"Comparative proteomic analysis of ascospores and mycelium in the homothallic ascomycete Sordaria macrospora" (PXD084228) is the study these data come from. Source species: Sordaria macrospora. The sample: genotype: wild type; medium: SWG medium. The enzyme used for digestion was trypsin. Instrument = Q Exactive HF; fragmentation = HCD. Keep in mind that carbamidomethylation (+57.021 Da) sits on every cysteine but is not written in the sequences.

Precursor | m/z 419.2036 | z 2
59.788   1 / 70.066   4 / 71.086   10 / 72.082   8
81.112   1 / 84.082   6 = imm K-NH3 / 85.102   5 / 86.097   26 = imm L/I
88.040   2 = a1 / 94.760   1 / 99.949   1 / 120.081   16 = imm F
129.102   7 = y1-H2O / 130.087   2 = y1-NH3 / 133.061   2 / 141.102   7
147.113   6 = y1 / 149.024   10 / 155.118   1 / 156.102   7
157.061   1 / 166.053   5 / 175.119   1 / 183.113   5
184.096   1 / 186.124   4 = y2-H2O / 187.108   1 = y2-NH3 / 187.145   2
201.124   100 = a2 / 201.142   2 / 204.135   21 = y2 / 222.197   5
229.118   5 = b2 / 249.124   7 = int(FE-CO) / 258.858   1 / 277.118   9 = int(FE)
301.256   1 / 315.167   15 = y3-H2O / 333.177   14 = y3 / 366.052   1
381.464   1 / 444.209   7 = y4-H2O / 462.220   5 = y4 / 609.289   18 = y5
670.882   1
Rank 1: DIFEEGK
Confidence: confident
Modified residues: none; Molecular formula: C37H56N8O14; Intensity explained: 76%; Bonds covered: 5 of 6; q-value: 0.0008; Protein: 6-phosphogluconolactonase (SMACR_00174, A0A8S8ZIU3); Position in protein: 219-225; Protein's organism: Sordaria macrospora; Observed mass: 836.393 Da; Residues whose order the peaks leave open: D1-I2